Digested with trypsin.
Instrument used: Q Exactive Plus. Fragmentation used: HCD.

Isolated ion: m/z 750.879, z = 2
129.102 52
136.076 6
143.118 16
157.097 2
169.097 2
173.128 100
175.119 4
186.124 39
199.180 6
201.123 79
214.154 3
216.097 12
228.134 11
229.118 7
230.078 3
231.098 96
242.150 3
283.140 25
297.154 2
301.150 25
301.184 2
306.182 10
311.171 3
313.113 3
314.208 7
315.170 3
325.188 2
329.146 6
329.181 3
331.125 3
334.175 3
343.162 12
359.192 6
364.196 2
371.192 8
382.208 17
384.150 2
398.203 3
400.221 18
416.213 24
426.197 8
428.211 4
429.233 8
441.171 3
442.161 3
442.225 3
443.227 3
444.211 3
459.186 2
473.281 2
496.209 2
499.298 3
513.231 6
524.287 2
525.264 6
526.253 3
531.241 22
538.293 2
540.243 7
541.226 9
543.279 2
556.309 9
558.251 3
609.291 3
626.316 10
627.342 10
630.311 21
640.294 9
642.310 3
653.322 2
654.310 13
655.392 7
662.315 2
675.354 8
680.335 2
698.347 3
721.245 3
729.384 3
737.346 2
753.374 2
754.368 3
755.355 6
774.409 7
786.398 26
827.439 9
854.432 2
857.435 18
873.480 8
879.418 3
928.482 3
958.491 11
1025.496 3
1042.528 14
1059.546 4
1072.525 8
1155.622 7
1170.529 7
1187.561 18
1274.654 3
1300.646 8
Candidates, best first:
1) SLLDNTAGVVDGKPD [99%]
Mods: none; Elemental formula: C63H105N17O25; Monoisotopic mass: 1499.7468 Da; Intensity explained: 70%; Bonds covered: 12 of 14; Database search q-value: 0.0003; Precursor neutral mass: 1499.743 Da
Peak identities:
y2: 231.098
y3: 359.192
y4: 416.213
y5: 531.241
y6: 630.311
y7: 729.384
y8: 786.398
y9: 857.435
y10: 958.491
y11: 1072.525
y12: 1187.561
y13: 1300.646
b2: 201.123
b3: 314.208
b4: 429.233
b5: 543.279
y4-H2O: 398.203
y5-H2O: 513.231
y12-NH3: 1170.529
y13-NH3^2: 642.310
b5-H2O: 525.264
b5-NH3: 526.253
b6-H2O: 626.316
b8-H2O: 754.368
b8-NH3: 755.355
b9-NH3: 854.432
b14-H2O^2: 675.354
a2: 173.128
int GV-CO: 129.102
int GV: 157.097
int GK: 186.124
int NT: 216.097
int AGV: 228.134
int LD: 229.118
int DN: 230.078
int DGK: 301.150
int DNT-H2O: 313.113
int TAGV: 329.181
int DNT: 331.125
int LDN: 343.162
int GVVD: 371.192
int VDGK: 400.221
int LDNT: 444.211